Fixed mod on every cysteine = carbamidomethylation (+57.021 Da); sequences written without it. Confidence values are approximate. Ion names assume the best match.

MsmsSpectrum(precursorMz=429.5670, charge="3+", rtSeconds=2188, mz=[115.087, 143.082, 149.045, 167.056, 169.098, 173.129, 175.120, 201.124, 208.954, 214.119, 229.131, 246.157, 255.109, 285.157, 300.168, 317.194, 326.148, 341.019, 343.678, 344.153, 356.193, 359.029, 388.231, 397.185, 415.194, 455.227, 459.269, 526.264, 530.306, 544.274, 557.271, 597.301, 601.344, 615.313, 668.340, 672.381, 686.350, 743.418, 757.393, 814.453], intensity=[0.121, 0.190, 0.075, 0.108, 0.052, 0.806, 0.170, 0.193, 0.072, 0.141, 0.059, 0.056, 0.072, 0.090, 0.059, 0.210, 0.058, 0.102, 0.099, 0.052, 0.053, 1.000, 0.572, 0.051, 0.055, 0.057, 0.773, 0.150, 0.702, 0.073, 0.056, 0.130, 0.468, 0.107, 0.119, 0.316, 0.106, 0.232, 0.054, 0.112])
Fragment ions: int AA-CO = 115.087, int AA = 143.082, a2 = 173.129, y1 = 175.120, b2 = 201.124, int AAA = 214.119, y2-NH3 = 229.131, y2 = 246.157, int AAAA = 285.157, y3-NH3 = 300.168, y3 = 317.194, y4 = 388.231, b6-H2O = 455.227, y5 = 459.269, b7-H2O = 526.264, y6 = 530.306, b7 = 544.274, b8-H2O = 597.301, y7 = 601.344, b8 = 615.313, b9-H2O = 668.340, y8 = 672.381, b9 = 686.350, y9 = 743.418, b10 = 757.393, y10 = 814.453
Leading candidate: SLGGSAAAAAAAAAAR [firm, 99%]
Modified residues: none
Bond coverage: 11 of 15
Protein match: DNA-binding protein inhibitor ID-4 (ID4, P47928)
Protein's organism: Homo sapiens
Measured neutral mass: 1285.679 Da
Residues the ladder does not order: S1-L2, G3-A6

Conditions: The sample comes from Homo sapiens. Peptides were fragmented with HCD.